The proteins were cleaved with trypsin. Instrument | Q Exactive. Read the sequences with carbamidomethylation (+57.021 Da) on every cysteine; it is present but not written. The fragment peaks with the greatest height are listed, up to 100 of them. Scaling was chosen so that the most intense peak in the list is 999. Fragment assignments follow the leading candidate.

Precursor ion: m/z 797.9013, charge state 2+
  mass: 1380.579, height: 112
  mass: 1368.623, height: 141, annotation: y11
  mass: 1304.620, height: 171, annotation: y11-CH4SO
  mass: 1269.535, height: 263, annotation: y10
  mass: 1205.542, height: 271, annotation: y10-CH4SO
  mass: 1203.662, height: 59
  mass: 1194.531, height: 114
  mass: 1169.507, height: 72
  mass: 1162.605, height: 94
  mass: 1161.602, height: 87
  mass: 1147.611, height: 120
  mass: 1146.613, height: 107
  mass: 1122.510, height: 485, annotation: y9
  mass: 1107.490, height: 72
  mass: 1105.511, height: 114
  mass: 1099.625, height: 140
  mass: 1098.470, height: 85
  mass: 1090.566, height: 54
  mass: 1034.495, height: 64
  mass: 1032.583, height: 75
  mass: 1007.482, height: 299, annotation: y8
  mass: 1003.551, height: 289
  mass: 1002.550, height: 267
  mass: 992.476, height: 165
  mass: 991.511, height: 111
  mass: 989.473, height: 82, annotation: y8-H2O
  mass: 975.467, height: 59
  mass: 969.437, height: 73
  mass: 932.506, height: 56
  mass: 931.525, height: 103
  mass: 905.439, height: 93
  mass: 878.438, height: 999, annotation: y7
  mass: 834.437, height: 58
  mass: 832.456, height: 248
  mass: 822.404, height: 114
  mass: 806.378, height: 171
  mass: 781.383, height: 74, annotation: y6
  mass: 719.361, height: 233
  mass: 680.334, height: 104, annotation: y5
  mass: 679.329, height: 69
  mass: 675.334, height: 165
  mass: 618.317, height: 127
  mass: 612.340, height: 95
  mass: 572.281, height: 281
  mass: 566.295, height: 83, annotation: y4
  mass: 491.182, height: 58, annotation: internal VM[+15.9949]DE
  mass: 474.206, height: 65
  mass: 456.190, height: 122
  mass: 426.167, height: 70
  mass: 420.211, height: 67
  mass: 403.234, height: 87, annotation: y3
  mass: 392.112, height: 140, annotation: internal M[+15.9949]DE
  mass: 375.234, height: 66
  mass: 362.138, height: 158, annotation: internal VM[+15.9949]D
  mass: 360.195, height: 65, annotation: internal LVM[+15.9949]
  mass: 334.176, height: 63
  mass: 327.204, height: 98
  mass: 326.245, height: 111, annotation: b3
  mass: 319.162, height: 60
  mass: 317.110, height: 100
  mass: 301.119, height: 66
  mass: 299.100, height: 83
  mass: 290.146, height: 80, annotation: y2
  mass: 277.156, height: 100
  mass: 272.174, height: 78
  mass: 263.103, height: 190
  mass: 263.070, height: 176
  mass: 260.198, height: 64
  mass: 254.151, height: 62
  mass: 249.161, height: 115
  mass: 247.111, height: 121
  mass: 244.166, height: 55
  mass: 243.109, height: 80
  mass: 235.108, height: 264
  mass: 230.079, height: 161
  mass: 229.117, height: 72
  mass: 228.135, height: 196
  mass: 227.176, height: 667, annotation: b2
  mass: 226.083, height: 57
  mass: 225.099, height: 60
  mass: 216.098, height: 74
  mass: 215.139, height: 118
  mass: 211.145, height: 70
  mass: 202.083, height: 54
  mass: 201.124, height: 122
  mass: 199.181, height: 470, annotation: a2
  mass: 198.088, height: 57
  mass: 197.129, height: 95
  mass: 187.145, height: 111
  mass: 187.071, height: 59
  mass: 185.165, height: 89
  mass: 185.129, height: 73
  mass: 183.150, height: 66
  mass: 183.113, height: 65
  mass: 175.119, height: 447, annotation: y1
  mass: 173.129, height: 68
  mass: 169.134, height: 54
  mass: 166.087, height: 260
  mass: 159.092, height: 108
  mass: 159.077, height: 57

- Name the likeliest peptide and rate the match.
  ILVM[+15.9949]DEPTNYLDR - 0.99